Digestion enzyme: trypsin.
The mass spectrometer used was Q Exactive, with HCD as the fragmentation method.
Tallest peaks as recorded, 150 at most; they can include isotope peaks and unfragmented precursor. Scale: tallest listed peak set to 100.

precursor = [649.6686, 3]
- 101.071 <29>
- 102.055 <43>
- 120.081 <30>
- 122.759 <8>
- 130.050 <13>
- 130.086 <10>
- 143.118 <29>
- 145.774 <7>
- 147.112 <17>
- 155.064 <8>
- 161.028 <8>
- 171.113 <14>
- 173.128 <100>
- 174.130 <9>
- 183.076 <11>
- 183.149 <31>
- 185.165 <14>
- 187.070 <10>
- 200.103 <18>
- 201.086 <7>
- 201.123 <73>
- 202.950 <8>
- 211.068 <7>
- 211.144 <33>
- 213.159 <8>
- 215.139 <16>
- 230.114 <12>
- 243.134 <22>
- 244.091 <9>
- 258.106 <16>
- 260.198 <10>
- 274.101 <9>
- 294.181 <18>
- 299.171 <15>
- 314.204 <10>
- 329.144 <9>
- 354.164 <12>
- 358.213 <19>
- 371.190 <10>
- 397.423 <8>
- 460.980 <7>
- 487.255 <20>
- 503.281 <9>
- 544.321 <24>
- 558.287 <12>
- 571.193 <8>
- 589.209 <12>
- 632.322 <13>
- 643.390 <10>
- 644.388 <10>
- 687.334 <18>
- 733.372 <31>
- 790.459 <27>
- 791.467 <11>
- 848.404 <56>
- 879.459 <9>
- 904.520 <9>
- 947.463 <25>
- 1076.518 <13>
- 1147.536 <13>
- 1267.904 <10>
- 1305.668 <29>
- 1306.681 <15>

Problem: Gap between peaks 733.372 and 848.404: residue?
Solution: The interval measures 115.032 and matches aspartate (D), residue mass 115.027.

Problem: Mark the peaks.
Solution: {"147.112": "y1", "260.198": "y2", "503.281": "y4", "632.322": "y5", "733.372": "y6", "848.404": "y7", "947.463": "y8", "1076.518": "y9", "1147.536": "y10", "201.123": "b2", "314.204": "b3", "130.086": "y1-NH3", "243.134": "y4-H2O++", "173.128": "a2", "358.213": "int(PLF)", "487.255": "int(PLFE)", "558.287": "int(PLFEA)", "687.334": "int(PLFEAE)", "102.055": "E immonium", "120.081": "F immonium", "174.130": "a2 13C"}

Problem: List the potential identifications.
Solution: SILPLFEAEVDTENELK
Confidence: firm

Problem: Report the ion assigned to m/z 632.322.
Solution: The peak at m/z 632.322 belongs to y5, i.e. the last 5 residues (ENELK), charge 1+.

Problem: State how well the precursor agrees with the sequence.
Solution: Computed m/z 649.6701, giving -2.3 ppm error.

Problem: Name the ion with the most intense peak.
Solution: The ion a2 gives the peak at m/z 173.128; it corresponds to the first 2 residues (SI), charge 1+, minus CO.